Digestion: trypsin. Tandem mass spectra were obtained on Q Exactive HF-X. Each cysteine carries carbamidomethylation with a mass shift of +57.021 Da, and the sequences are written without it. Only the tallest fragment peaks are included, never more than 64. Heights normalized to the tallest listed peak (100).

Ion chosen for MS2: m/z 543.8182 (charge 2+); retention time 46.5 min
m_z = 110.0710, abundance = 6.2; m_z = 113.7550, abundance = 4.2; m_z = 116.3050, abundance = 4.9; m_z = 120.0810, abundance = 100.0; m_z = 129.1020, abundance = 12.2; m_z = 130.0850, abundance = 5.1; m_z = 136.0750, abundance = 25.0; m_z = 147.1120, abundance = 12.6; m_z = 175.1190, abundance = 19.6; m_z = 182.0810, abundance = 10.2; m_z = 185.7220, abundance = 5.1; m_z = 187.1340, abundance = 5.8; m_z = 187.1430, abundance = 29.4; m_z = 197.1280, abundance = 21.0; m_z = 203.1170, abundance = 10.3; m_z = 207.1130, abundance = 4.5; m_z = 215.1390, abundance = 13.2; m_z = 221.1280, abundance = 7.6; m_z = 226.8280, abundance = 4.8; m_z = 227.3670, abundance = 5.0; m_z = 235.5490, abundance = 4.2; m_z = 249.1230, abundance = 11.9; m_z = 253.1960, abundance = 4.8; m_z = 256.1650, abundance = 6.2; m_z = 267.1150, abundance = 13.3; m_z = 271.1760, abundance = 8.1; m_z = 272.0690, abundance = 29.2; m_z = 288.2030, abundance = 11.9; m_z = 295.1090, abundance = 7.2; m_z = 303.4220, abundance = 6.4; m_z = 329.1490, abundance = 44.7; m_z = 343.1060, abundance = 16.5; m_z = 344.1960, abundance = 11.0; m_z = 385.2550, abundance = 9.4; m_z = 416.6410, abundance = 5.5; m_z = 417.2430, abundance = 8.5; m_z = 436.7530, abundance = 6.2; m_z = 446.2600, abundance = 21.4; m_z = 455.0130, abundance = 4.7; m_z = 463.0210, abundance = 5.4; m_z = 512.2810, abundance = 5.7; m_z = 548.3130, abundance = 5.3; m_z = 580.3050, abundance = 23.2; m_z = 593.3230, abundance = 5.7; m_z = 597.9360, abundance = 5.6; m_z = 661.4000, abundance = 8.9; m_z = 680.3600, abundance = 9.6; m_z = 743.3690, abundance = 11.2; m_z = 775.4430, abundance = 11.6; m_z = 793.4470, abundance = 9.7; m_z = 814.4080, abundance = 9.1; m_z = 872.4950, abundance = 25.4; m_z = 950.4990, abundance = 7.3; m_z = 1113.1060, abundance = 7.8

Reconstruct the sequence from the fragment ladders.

Precursor m/z = 543.8182, charge = 2+, neutral mass = 1085.622 Da.

y series, C-terminal residue first, counted from water plus a proton (19.018):
y1 175.1190: +156.1012 = R
y2 288.2030: +113.0840 = L/I
y3 385.2550: +97.0520 = P
y4 548.3130: +163.0580 = Y
y5 661.4000: +113.0870 = L/I
y6 775.4430: +114.0430 = N
y7 872.4950: +97.0520 = P
End of the y ladder to MH+: 214.13 = tentatively L/I + T, order unknown

These steps get as far as {214.13}PNLYPLR, leaving the gaps open. Read L as L or I.

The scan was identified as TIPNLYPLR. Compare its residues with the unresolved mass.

TI weighs 214.132, for the gap of 214.13.
The peptide's calculated mass is 1085.623 Da.

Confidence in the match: confident
Peak annotations:
mz,ion
175.1190,y1
288.2030,y2
385.2550,y3
548.3130,y4
661.4000,y5
775.4430,y6
872.4950,y7
436.7530,y7 2+
215.1390,b2
271.1760,y2-NH3
197.1280,b2-H2O
187.1430,a2
136.0750,imm. Y